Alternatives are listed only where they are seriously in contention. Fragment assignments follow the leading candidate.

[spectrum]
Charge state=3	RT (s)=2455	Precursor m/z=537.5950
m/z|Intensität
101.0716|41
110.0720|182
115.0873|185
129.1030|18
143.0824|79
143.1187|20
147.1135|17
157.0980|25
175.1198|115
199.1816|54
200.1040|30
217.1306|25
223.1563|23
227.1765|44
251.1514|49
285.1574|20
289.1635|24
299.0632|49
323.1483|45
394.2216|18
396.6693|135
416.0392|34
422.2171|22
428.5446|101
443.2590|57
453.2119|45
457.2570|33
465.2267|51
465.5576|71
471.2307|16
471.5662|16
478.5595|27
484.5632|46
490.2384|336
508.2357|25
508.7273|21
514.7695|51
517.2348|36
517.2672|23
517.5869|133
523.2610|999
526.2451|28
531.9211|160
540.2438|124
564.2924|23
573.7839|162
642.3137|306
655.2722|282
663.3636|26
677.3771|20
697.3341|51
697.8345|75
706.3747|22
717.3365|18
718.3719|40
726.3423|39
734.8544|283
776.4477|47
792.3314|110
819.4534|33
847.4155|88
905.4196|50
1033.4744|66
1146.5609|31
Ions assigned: imm. Q = 101.0716, imm. H = 110.0720, a1 = 115.0873, b1 = 143.0824, y1 = 175.1198, b2 = 200.1040, int HL-CO = 223.1563, int HL = 251.1514, int GQH = 323.1483, y6 2+ = 396.6693, y10 3+ = 428.5446, y3 = 453.2119, b4 = 465.2267, y11 3+ = 471.2307, y11 3+ isotope = 471.5662, y12 3+ = 490.2384, y8-H2O 2+ = 508.2357, y8-NH3 2+ = 508.7273, parent-NH3 3+ = 531.9211, y4 = 540.2438, y9 2+ = 573.7839, y10 2+ = 642.3137, y5 = 655.2722, y11-H2O 2+ = 697.3341, y11-NH3 2+ = 697.8345, y12-NH3 2+ = 726.3423, y12 2+ = 734.8544, y6 = 792.3314, b7 = 819.4534, y7 = 905.4196, y8 = 1033.4744, y9 = 1146.5609
Likeliest peptide: (+43.01)-VGQHLQLHDSYDR, 99%
Formula: C68H103N23O23 | Monoisotopic mass: 1609.7597 Da | Mass error: +2.1 ppm | Bond coverage: 11 of 12 | Precursor neutral mass: 1609.763 Da

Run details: Material from Homo sapiens was analysed. Recorded for this sample: clinical group: histologically normal; time: adult; material: heart; extract: basic reversed-phase peptide fractionation; method: basic reversed-phase fractionation, LTQ Orbitrap Velos; fraction: 14. The digest was prepared with trypsin. MS/MS fragmentation: HCD.